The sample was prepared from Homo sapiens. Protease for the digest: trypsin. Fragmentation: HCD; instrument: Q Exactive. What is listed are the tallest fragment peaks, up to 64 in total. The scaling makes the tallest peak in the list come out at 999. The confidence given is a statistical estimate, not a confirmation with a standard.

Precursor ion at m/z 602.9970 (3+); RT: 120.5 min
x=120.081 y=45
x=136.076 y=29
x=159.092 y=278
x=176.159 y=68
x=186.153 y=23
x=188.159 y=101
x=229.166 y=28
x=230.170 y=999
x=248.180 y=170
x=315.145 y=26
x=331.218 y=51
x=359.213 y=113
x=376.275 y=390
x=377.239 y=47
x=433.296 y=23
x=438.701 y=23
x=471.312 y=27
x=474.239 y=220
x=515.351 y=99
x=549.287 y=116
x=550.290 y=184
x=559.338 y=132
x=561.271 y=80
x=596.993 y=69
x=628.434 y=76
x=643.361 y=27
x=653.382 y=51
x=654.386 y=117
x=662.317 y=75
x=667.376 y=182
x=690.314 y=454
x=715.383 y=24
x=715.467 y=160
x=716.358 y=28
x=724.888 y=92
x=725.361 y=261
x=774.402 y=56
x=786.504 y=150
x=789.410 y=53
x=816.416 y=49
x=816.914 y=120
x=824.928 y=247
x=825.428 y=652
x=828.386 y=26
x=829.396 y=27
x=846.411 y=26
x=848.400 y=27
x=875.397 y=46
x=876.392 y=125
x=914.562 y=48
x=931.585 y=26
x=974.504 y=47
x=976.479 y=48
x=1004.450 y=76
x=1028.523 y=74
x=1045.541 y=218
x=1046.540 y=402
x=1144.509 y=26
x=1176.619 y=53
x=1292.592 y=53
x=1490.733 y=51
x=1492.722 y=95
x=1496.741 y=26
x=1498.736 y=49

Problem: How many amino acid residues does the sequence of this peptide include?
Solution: 11 residues in total.

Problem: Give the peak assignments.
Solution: 376.275 y1 +K[TMT6plex] | 931.585 y6 | 559.338 y7^2 +W | 667.376 y9^2 +SE | 724.888 y10^2 +D | 359.213 b1 +[TMT6plex]-E | 474.239 b2 +D | 561.271 b3 +S | 690.314 b4 +E | 876.392 b5 +W | 1004.450 b6 +Q | 716.358 b10^2 | 515.351 y2-17 | 628.434 y3-17 | 715.467 y4-17 | 786.504 y5-17 | 914.562 y6-17 | 1144.509 b8-18 | 331.218 a1 | 662.317 a4 | 848.400 a5 | 596.993 prec-18^3 | 159.092 Imm-W | 230.170 cleaved tag

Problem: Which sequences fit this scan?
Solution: {"[TMT6plex]-EDSEWQASLRK[TMT6plex]": "99%"}

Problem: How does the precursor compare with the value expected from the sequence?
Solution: Against the calculated m/z of 602.9965, the error is +0.8 ppm.

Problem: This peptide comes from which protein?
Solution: SH2 domain-containing protein 4A (SH2D4A, Q9H788), residues 228 to 238.

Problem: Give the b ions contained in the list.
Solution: b1, b2, b3, b4, b5, b6 and b10.

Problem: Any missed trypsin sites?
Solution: Yes, 1: after R10.